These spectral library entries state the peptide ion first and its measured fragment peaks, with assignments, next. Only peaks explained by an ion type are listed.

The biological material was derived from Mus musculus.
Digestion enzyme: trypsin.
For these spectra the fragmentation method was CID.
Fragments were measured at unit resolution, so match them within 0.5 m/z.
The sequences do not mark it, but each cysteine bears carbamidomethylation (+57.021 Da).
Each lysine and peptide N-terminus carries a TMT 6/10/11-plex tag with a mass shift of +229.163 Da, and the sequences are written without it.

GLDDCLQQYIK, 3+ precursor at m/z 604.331
376.21 84 y(1); 377.18 13 y(1) isotope; 390.88 9 y(4)++; 452.14 9 b(6)++; 454.73 9 y(5)++; 489.33 77 y(2); 490.31 22 y(2) isotope; 507.27 4 b(7)-H2O++
516.47 31 b(7)++; 580.44 61 b(8)++; 591.28 3 y(7)++; 598.29 10 p-H2O+++; 652.31 28 y(3); 653.29 12 y(3) isotope; 661.68 85 b(9)++; 718.60 100 b(10)++
780.39 10 y(4); 781.22 4 y(4) isotope; 790.17 5 b(5); 791.11 2 b(5) isotope; 903.27 11 b(6); 904.27 5 b(6) isotope; 1031.40 7 b(7); 1159.33 3 b(8)
Match probability: 99%

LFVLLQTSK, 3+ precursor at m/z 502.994
346.90 3 y(4)++; 376.28 8 y(1); 408.49 12 b(5)++; 463.44 10 b(6)-H2O++ or y(2); 497.08 100 p-H2O+++; 522.90 16 b(7)++; 557.34 10 b(8)-H2O++; 564.21 7 y(3)
565.41 1 y(3) isotope; 566.48 6 b(8)++; 702.36 4 b(4); 703.42 1 b(4) isotope; 815.34 3 b(5); 816.36 1 b(5) isotope
Match probability: 99%

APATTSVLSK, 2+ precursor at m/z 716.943
273.20 12 a(1); 301.18 32 b(1); 376.12 27 y(1); 463.18 36 y(2); 464.01 4 y(2) isotope; 469.20 6 b(3); 566.74 13 y(9)++; 576.22 20 y(3)
707.78 32 p-H2O++; 758.19 9 b(6); 762.16 11 y(5); 857.20 8 b(7); 863.40 9 y(6); 964.47 8 y(7); 970.36 13 b(8); 1057.40 5 b(9)
1132.61 100 y(9)
Match probability: 99%